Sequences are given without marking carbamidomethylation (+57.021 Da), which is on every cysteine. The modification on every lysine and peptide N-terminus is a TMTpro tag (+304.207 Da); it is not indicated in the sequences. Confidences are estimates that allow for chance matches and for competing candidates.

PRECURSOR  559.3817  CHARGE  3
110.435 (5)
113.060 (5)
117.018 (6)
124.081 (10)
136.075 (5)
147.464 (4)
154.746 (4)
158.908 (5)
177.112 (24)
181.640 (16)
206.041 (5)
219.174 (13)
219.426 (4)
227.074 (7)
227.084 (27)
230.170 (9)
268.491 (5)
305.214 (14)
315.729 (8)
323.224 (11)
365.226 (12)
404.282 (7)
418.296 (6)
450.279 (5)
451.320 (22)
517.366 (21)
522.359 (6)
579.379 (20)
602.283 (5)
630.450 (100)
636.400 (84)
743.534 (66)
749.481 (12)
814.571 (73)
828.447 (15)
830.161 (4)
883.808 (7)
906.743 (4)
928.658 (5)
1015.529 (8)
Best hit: IVLIALLGGAK
Confidence: very strong
Chemical formula: C67[13C]14H144N14[15N]4O18
Cleavages seen: 10 of 10
Stretches of unproven order: none
Identified fragments: {"630.45": "b3+", "636.40": "y4+", "814.57": "b5+", "743.53": "b4+", "451.32": "y1+", "517.37": "b2+", "579.38": "y3+", "305.21": "cleaved tag", "749.48": "y5+", "418.30": "b1+", "522.36": "y2+"}

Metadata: The sample was digested using trypsin. Which instrument? Orbitrap Exploris 480. Fragment peaks have been charge-reduced to 1+ wherever their charge could be determined.